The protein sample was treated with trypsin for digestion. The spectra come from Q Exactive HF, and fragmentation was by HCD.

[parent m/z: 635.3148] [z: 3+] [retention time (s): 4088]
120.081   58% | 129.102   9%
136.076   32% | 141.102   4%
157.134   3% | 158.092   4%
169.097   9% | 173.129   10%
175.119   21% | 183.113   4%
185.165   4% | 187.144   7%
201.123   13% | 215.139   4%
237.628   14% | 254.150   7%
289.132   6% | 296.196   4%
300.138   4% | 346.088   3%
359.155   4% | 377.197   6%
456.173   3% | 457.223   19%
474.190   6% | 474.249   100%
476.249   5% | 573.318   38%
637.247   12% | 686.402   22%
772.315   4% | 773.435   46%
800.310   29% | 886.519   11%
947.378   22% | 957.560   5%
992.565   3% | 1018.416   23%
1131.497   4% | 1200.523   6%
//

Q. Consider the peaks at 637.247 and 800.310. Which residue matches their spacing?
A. A gap of 163.063 fits tyrosine (Y), residue mass 163.063.

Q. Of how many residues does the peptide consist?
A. 16 residues in total.

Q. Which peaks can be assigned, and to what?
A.
175.119: y1
377.197: y3
474.249: y4
237.628: y4 2+
573.318: y5
686.402: y6
773.435: y7
886.519: y8
957.560: y9
359.155: b3
637.247: b5
800.310: b6
947.378: b7
1018.416: b8
1131.497: b9
158.092: y1-NH3
289.132: y2-NH3
457.223: y4-NH3
456.173: b4-H2O
1200.523: b10-H2O
772.315: a6
141.102: int(PA-CO)
169.097: int(PA)
173.129: int(LS-CO)
183.113: int(LS-H2O)
201.123: int(LS)
300.138: int(PAM)
346.088: int(DDD)
120.081: immonium F
136.076: immonium Y

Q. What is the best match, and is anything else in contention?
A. KDDDYYFALSLVPAMR
Confidence: high

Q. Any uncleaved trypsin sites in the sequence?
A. Cleavage did not occur after K1; the total is 1.

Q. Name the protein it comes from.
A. SD16942p (BEAF-32-RA, D0IQ89), residues 260 to 275; number of other genes with the same peptide: 1.